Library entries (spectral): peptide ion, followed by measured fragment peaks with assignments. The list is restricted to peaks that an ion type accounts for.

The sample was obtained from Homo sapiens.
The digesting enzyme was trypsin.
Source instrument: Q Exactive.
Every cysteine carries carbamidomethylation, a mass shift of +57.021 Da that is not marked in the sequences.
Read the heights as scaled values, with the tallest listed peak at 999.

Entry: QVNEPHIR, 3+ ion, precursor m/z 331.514
101.071: 95 (a1+)
102.055: 337 (E immonium)
110.072: 734 (H immonium)
158.092: 90 (y1-NH3+)
175.119: 963 (y1+)
200.139: 115 (a2+)
207.124: 107 (internal PH-CO)
210.124: 319 (b2-H2O+)
211.108: 112 (b2-NH3+)
213.134: 446 (y3++)
216.098: 282 (internal NE-CO)
223.155: 141 (internal HI-CO)
226.082: 153 (internal NE-H2O)
235.119: 405 (internal PH)
244.093: 98 (internal NE)
251.150: 135 (internal HI)
261.661: 582 (y4++)
271.176: 115 (y2-NH3+)
288.203: 969 (y2+)
317.177: 277 (y5-H2O++)
324.166: 378 (b3-H2O+)
408.235: 148 (y3-NH3+)
425.261: 973 (y3+)
453.209: 171 (b4-H2O+)
522.314: 999 (y4+)
633.346: 94 (y5-H2O+)
P(correct): 0.99

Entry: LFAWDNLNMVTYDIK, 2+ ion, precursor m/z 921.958
120.081: 999 (F immonium)
129.102: 162 (y1-H2O+)
130.086: 123 (y1-NH3+)
136.075: 194 (Y immonium)
147.112: 266 (y1+)
159.091: 695 (W immonium)
183.112: 44 (internal VT-H2O)
201.123: 115 (internal VT)
219.112: 40 (internal FA)
228.133: 135 (internal NL)
230.076: 57 (internal DN)
230.128: 104 (internal AW-CO)
233.164: 781 (a2+)
246.090: 102 (internal NM)
258.123: 133 (internal AW)
260.196: 295 (y2+)
261.159: 744 (b2+)
302.112: 49 (internal WD)
332.197: 182 (b3+)
343.159: 48 (internal DNL)
345.158: 46 (internal NMV)
373.150: 56 (internal AWD)
375.222: 141 (y3+)
380.144: 185 (internal TYD)
416.153: 45 (internal WDN)
479.212: 50 (internal VTYD)
538.286: 114 (y4+)
639.334: 316 (y5+)
869.435: 47 (y7+)
983.481: 98 (y8+)
1325.627: 47 (y11+)
P(correct): 0.99

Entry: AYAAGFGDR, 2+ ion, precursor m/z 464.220
112.087: 37 (R-NH3 immonium)
115.087: 80 (internal AA-CO)
120.081: 142 (F immonium)
136.076: 999 (Y immonium)
143.081: 48 (internal AA)
157.108: 16 (y1-H2O+)
158.092: 80 (y1-NH3+)
175.119: 292 (y1+)
177.102: 51 (internal GF-CO)
200.103: 34 (internal AAG)
205.097: 25 (internal GF)
207.112: 695 (a2+)
235.107: 331 (b2+)
273.119: 19 (y2-NH3+)
306.144: 65 (b3+)
330.140: 68 (y3-NH3+)
347.166: 39 (y3+)
477.208: 27 (y4-NH3+)
494.235: 37 (y4+)
534.229: 35 (y5-NH3+)
551.256: 167 (y5+)
622.293: 208 (y6+)
693.330: 335 (y7+)
P(correct): 0.99